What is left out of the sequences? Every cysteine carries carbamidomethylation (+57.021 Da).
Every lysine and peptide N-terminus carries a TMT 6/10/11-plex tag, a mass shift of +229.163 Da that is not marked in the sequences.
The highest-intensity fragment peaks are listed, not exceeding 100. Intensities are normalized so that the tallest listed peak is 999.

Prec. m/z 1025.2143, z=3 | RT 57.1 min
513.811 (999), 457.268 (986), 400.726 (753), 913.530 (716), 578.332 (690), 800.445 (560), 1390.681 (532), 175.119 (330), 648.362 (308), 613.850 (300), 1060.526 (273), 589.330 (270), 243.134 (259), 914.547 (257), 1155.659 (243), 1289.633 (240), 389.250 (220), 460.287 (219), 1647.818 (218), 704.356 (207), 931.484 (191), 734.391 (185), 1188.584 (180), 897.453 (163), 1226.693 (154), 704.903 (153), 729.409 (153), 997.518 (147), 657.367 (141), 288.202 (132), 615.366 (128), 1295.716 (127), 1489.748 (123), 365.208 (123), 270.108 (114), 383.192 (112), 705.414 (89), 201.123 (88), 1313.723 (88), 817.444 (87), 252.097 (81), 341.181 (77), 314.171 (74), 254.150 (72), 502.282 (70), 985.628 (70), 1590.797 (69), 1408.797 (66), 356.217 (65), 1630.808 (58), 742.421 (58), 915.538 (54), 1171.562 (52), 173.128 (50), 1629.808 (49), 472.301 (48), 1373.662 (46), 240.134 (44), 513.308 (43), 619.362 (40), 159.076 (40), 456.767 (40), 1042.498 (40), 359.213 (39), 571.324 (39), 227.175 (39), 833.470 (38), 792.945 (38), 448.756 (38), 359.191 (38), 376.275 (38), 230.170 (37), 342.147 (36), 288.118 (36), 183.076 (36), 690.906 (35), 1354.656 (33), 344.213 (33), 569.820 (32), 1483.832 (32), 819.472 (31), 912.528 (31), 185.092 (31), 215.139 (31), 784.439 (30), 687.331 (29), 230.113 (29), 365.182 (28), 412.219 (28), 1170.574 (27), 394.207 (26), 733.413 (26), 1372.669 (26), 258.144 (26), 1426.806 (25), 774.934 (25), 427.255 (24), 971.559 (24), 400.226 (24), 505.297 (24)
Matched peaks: 175.12: y1 +R, 288.20: y2 +I, 389.25: y3 +T, 460.29: y4 +A, 589.33: y5 +E, 704.36: y6 +D, 817.44: y7 +L, 931.48: y8 +N, 1060.53: y9 +E, 1188.58: y10 +Q, 1289.63: y11 +T, 1390.68: y12 +T, 1489.75: y13 +V, 1590.80: y14 +T, 1647.82: y15 +G, 344.21: b1 +N, 502.28: b3 +SA, 615.37: b4 +L, 729.41: b5 +N, 800.45: b6 +A, 913.53: b7 +L, 1155.66: b9 +LE, 1226.69: b10 +A, 1313.72: b11 +S, 1426.81: b12 +L, 1483.83: b13 +G, 571.32: y5-H2O, 687.33: y6-NH3, 1170.57: y10-H2O, 1171.56: y10-NH3, 1372.67: y12-H2O, 1373.66: y12-NH3, 1629.81: y15-H2O, 1295.72: b11-H2O, 1408.80: b12-H2O, 159.08: int. SA, 173.13: int. SL-CO, 201.12: int. SL, 215.14: int. TI, 227.18: int. LL, 230.11: int. TQ, 240.13: int. SLG-H2O, 243.13: int. LE, 258.14: int. SLG, 270.11: int. EAS-H2O, 288.12: int. EAS, 314.17: int. LEA, 356.22: int. LLE, 359.19: int. SLGT, 427.26: int. ALLE, 230.17: tag ion, 1630.81: y15-H2O M+1
Rank 1: NSALNALLEASLGTVTTQENLDEATIR, 0.99
PTMs: only the fixed ones | Precursor error: +2.2 ppm | Matched intensity: 51% | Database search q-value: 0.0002 | Measured neutral mass: 3072.621 Da | Order taken from the database: S2-A3, L8-E9

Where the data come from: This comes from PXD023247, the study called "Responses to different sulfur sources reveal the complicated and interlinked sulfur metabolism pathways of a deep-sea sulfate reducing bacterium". The sample was sourced from Oceanidesulfovibrio marinus. Sample conditions: run type: fraction series; strain: CS1; material: cells. Peptides were produced with trypsin as the protease. How were the spectra acquired? On Q Exactive Plus, using HCD.